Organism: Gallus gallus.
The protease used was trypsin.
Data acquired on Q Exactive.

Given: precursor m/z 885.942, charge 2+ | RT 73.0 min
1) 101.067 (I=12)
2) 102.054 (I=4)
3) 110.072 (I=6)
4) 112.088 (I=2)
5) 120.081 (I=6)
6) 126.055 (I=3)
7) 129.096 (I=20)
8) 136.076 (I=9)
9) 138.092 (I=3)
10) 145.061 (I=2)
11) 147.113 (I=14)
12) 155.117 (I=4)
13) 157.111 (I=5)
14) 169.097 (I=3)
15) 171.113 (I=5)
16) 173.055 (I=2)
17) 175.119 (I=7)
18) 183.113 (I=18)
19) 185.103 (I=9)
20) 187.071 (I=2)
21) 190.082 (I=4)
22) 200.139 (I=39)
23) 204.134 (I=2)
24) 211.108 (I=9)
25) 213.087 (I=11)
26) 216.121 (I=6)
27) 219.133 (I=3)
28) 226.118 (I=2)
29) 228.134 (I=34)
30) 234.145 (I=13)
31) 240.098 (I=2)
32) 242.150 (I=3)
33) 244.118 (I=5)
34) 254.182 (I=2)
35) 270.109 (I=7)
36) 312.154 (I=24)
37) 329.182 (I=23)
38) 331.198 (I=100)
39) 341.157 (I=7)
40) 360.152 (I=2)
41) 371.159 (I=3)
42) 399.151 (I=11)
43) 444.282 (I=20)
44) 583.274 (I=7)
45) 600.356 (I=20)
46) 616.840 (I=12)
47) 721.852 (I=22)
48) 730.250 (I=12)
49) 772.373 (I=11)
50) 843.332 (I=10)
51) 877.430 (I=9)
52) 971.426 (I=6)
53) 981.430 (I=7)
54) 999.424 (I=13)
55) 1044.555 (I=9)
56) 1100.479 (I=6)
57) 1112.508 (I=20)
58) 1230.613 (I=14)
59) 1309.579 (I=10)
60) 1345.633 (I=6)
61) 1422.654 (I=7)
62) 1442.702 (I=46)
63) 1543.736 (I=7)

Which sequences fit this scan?
QVTPDGESDEIGVIPSK, 0.99

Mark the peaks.
- 147.113: y1
- 234.145: y2
- 331.198: y3
- 444.282: y4
- 1044.555: y10
- 1230.613: y12
- 1442.702: y14
- 721.852: y14(2+)
- 1543.736: y15
- 772.373: y15(2+)
- 228.134: b2
- 329.182: b3
- 211.108: b2-NH3
- 312.154: b3-NH3
- 1309.579: b13-H2O
- 200.139: a2
- 877.430: prec-NH3(2+)
- 145.061: int DG-CO
- 171.113: int IG
- 173.055: int DG
- 187.071: int GE
- 213.087: int PD
- 270.109: int PDG
- 371.159: int TPDG
- 399.151: int PDGE
- 102.054: E immonium

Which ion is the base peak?
m/z 331.198: y3, the last 3 residues (PSK), charge 1+.

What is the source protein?
Disks large homolog 1 (DLG1, A0A3Q2U359), residues 630 to 646.